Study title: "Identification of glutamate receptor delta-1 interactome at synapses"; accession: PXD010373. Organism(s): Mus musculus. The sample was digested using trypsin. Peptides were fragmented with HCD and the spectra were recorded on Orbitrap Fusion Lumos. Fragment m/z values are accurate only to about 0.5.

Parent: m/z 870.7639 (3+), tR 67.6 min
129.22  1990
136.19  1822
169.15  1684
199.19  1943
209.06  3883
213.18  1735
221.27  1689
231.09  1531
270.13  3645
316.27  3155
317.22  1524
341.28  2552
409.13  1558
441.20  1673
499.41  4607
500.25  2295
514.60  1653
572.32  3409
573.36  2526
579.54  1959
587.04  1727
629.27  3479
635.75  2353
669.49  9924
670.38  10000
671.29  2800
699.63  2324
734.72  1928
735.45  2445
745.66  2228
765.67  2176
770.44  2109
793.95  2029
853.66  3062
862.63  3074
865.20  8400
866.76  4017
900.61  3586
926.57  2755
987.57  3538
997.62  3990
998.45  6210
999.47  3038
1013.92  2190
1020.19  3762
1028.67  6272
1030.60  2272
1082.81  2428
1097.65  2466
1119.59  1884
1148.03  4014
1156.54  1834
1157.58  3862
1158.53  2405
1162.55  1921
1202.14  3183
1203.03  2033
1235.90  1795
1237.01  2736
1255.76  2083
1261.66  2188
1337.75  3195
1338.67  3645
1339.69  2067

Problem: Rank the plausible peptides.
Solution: HASIYPTEEELQAIQTAVSHTER 0.98

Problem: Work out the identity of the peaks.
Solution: 136.19 (immonium Y), 209.06 (b2+), 409.13 (b4+), 572.32 (b5+), 579.54 (b10++), 629.27 (y5+), 635.75 (b11++), 669.49 (b6+), 735.45 (b13++), 770.44 (b7+), 865.20 (precursor-H2O+++), 900.61 (y8+), 1020.19 (y18++), 1028.67 (y9+), 1157.58 (b10+), 1158.53 (b10+ isotope)

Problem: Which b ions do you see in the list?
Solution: b2, b4, b5, b6, b7, b10, b11 and b13.

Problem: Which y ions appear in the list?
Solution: y5, y8, y9 and y18.

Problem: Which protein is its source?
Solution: Zinc finger RNA binding protein 2 (Zfr2, E9Q5M4), residues 537 to 559; the same sequence is also encoded elsewhere (other genes: 1).

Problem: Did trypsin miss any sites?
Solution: No missed sites.